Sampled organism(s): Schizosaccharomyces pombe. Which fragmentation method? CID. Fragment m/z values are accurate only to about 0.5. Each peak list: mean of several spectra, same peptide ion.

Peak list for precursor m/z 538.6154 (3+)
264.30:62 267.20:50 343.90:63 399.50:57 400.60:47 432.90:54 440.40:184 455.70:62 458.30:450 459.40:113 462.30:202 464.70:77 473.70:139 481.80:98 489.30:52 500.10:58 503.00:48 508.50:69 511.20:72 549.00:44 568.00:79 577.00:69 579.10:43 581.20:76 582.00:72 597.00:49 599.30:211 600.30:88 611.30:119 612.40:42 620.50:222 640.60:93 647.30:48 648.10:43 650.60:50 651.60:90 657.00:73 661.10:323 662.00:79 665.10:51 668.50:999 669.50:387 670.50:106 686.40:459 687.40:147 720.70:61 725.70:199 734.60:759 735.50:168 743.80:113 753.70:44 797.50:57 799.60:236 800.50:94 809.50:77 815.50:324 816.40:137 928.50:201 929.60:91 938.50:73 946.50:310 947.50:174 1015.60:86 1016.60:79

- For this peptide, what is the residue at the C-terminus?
  That is lysine (K).

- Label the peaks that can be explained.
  {"y4": 462.30, "y5": 599.30, "y6": 686.40, "y7": 815.50, "y8": 946.50, "y8^2+": 473.70, "b4": 458.30, "b6": 668.50, "b7": 799.60, "b8": 928.50, "b9": 1015.60, "b9^2+": 508.50, "b10^2+": 577.00, "b11^2+": 620.50, "b13^2+": 734.60, "b4-H2O": 440.40, "b12-H2O^2+": 661.10, "b4 isotope": 459.40, "y5 isotope": 600.30, "b6 isotope": 669.50, "y6 isotope": 687.40, "b7 isotope": 800.50, "y7 isotope": 816.40, "b8 isotope": 929.60, "y8 isotope": 947.50}

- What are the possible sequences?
  #1 RLTSPLMESHSVEK (99%)

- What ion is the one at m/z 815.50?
  The identity of the m/z 815.50 peak is y7: the last 7 residues (ESHSVEK), charge 1+.

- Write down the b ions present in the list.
  b4, b6, b7, b8, b9, b10, b11 and b13.